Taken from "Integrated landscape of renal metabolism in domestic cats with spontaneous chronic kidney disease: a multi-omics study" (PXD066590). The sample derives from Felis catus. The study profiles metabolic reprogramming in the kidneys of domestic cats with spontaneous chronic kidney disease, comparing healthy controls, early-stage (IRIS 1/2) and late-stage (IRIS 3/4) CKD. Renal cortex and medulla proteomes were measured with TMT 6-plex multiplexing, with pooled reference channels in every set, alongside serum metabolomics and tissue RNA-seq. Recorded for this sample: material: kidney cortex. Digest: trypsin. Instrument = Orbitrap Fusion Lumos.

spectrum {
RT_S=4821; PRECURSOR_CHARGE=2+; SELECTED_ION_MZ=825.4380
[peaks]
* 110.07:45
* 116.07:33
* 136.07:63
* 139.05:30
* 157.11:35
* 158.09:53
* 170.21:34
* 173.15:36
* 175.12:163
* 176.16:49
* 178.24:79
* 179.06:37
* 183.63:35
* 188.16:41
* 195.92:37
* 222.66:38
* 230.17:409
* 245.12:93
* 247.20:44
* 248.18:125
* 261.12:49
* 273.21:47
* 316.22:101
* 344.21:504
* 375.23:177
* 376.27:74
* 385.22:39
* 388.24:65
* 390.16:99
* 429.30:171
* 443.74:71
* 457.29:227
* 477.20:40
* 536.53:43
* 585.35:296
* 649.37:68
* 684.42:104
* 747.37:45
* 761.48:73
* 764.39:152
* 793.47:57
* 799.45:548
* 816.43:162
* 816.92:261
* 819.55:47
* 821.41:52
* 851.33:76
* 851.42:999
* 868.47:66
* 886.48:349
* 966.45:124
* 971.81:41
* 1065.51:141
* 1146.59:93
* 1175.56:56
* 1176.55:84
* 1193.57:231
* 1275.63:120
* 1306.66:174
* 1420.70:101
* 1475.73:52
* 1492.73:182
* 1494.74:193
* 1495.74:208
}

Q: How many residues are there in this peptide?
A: The peptide is 12 residues long.

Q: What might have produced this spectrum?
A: [TMT6plex]-NIQVDSPYEISR
Probability: 99%

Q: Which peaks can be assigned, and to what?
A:
| m/z | ion |
|---|---|
| 851.42 | y7 |
| 799.45 | b5 |
| 344.21 | b1 |
| 230.17 | intact tag |
| 886.48 | b6 |
| 585.35 | b3 |
| 816.92 | parent-NH3++ |
| 1193.57 | y10 |
| 457.29 | b2 |
| 375.23 | y3 |
| 1306.66 | y11 |
| 429.30 | a2 |
| 175.12 | y1 |
| 816.43 | parent-H2O++ |
| 764.39 | y6 |
| 1065.51 | y9 |
| 966.45 | y8 |
| 1275.63 | b9 |
| 684.42 | b4 |
| 316.22 | a1 |
| 390.16 | internal PYE |
| 1146.59 | b8 |
| 245.12 | y2-NH3 |
| 1176.55 | y10-NH3 |
| 868.47 | b6-H2O |
| 136.07 | imm Y |
| 1175.56 | y10-H2O |
| 158.09 | y1-NH3 |
| 261.12 | internal PY |
| 747.37 | y6-NH3 |
| 477.20 | internal SPYE |
| 157.11 | y1-H2O |

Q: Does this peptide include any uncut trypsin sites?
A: None present.

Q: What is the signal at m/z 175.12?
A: Ion y1 is the peak at m/z 175.12: the last residue (R), charge 1+.

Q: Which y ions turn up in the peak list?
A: y1, y3, y6, y7, y8, y9, y10 and y11.

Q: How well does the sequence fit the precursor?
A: -0.5 ppm, based on a calculated m/z of 825.4384.